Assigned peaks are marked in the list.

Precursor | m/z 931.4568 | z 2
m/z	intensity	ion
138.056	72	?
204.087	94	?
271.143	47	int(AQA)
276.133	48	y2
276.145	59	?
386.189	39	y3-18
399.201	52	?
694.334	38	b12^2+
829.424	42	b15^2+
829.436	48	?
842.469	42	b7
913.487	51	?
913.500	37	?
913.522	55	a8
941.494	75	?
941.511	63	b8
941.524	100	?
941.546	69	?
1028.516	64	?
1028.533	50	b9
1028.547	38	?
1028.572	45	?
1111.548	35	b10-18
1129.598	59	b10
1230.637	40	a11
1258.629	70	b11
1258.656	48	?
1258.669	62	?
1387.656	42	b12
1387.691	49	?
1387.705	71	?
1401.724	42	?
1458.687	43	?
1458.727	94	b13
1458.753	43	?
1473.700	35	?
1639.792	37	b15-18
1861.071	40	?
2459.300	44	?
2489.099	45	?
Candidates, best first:
- IDISERQVSTEEAQAW (0.99)
Modified residues: none
Molecular formula: C79H124N22O30
Calculated monoisotopic mass: 1860.8854 Da
Error: +7.3 ppm
Explained intensity: 38%
Cleavages seen: 9 of 15
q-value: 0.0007
Source protein: Ras-related protein Rab-9A (RAB9A, P51151)
Residues: 126-141
Observed mass: 1860.899 Da
Order taken from the database: I1-Q7

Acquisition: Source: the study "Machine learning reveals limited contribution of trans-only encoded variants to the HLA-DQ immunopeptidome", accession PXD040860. Species: Homo sapiens. Sample conditions: run type: fraction series; strain: IHW09075; material: HLA-homozygous B lymphoblastoid cells; medium: RPMI with 15% fetal bovine serum and sodium pyruvate; extract: HLA-DQ-bound peptides (SPVL3 antibody affinity eluate); fraction: RP-HPLC fraction 21. The peptides went into the measurement without being digested by a protease. Spectra from TripleTOF 5600.